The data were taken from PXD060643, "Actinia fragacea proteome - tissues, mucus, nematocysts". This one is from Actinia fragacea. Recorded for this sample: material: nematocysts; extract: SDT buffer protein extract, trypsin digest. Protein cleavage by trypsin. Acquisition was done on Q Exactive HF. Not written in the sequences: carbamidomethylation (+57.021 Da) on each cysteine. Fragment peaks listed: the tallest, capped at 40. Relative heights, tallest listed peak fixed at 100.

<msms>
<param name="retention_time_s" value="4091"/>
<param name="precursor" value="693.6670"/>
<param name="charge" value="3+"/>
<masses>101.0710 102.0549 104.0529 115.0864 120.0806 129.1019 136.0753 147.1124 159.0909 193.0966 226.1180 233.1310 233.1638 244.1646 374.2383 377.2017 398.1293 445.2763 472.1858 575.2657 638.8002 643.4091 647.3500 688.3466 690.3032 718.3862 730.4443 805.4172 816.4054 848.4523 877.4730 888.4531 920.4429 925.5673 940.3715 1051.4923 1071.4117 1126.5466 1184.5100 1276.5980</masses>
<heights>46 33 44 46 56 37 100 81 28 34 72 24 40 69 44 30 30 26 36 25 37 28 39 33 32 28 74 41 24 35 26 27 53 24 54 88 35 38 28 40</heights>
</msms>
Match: IFNAEDIPQMDSAAMQGIK
Reliability: confident
Modifications: none; Chemical formula: C89H143N23O30S2; Monoisotopic mass: 2077.9813 Da; Mass error: -1.0 ppm; Protein match: Myoferlin-like (LOC116304566, A0A6P8ISL3); Location: 372-390
Fragment ions:
- 101.0710: immonium Q
- 102.0549: immonium E
- 104.0529: immonium M
- 120.0806: immonium F
- 129.1019: y1-H2O
- 147.1124: y1
- 233.1638: a2
- 445.2763: y4
- 472.1858: internal PQMD
- 638.8002: y12++
- 647.3500: y6
- 690.3032: b6
- 718.3862: y7
- 805.4172: y8
- 920.4429: y9
- 1051.4923: y10
- 1276.5980: y12